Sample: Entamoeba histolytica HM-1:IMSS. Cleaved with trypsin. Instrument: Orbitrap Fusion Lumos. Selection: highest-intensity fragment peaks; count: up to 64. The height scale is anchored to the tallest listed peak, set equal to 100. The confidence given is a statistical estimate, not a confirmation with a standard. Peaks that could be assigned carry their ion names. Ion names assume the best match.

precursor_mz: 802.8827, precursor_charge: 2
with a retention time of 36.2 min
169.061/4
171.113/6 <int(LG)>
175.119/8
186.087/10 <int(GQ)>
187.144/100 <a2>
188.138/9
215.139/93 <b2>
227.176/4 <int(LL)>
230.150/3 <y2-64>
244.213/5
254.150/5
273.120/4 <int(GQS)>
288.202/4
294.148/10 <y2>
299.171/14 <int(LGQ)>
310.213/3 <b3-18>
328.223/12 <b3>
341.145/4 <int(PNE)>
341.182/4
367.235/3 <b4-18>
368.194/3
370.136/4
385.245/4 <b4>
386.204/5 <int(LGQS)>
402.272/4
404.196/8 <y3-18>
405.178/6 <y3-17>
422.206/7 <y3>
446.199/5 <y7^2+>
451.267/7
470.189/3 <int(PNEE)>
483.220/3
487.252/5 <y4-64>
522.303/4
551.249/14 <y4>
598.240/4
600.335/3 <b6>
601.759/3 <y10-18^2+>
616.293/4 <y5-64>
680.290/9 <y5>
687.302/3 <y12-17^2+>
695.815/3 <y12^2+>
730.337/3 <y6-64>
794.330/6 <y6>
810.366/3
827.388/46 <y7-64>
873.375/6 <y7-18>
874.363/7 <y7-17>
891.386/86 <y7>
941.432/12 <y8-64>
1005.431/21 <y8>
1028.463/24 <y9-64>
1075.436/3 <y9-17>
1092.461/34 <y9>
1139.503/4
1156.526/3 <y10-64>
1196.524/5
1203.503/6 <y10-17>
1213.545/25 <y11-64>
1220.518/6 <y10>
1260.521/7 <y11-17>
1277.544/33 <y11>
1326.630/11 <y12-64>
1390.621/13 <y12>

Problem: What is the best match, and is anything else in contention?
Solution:
1. TLLGQSNPNEEQM(ox)K | 0.99

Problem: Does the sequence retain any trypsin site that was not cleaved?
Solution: None.

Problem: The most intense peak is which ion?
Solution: m/z 187.144 = a2; the first 2 residues (TL), charge 1+, minus CO.